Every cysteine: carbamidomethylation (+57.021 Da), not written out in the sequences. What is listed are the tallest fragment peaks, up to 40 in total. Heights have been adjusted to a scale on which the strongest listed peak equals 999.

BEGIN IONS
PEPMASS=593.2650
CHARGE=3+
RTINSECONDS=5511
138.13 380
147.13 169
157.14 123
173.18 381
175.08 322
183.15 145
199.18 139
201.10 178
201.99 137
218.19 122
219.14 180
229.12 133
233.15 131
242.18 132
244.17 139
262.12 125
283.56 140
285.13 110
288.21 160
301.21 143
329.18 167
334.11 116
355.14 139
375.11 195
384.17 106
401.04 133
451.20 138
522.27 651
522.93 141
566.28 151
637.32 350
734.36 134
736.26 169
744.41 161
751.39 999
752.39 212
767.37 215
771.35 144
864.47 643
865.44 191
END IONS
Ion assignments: y6 at 751.39, y4 at 522.27, y7 at 864.47, y5 at 637.32, y1 at 175.08, b7 at 767.37, y6 isotope at 752.39, y7 isotope at 865.44, b2 at 219.14, b2-H2O at 201.10, b3-H2O at 288.21, b5 at 566.28, y3 at 451.20, y6-NH3 at 734.36, y1-H2O at 157.14, b7^2 at 384.17
Interpretation: AM(ox)SIM(ox)NSFINDAFER (99%)
Modifications: oxidation on M2 and oxidation on M5; Mass error: -4.5 ppm; Intensity explained: 55%; Bonds covered: 9 of 14

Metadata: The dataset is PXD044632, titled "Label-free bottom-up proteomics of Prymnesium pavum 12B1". The sample is from Prymnesium parvum. Recorded for this sample: strain: 12B1; material: lyophilized cell pellet; extract: tryptic peptides (urea/SDS lysate). Cleaved with trypsin. Mass spectrometer Orbitrap Fusion, fragmentation HCD. Fragment tolerance: 0.5 m/z.